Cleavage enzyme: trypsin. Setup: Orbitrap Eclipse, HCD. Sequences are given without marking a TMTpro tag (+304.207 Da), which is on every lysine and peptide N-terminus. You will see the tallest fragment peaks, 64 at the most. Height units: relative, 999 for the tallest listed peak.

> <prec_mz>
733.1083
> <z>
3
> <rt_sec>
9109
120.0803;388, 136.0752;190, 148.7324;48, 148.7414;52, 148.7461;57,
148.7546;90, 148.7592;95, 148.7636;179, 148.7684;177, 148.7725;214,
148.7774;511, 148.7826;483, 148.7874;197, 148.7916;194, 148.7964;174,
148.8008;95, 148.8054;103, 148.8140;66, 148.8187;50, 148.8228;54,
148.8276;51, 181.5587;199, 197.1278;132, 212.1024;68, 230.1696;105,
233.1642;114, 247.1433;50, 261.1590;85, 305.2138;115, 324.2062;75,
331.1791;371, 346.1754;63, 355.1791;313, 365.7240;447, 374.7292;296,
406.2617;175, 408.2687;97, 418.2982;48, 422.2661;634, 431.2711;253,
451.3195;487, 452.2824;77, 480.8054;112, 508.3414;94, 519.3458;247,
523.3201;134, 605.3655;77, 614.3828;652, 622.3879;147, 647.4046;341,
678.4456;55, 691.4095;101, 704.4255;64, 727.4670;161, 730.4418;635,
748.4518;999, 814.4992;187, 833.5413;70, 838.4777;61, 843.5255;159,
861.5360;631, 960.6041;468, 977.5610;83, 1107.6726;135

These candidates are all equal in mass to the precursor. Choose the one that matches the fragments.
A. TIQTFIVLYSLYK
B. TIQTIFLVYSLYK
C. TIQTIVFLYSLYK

The answer is C. Tally of matched b and y ions: 10 for A, 10 for B and 12 for C.

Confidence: near certain, 99%
Fragment ions:
- 748.4518: b4+
- 614.3828: y2+
- 730.4418: b4-H2O+
- 861.5360: b5+
- 451.3195: y1+
- 960.6041: b6+
- 120.0803: imm F
- 647.4046: b3+
- 519.3458: b2+
- 136.0752: imm Y
- 814.4992: y4+
- 406.2617: b1+
- 727.4670: y3+
- 843.5255: b5-H2O+
- 1107.6726: b7+
- 305.2138: tag ion
- 233.1642: internal-FL-CO
- 261.1590: internal-FL
- 977.5610: y5+
- 833.5413: a5+
- 247.1433: internal-VF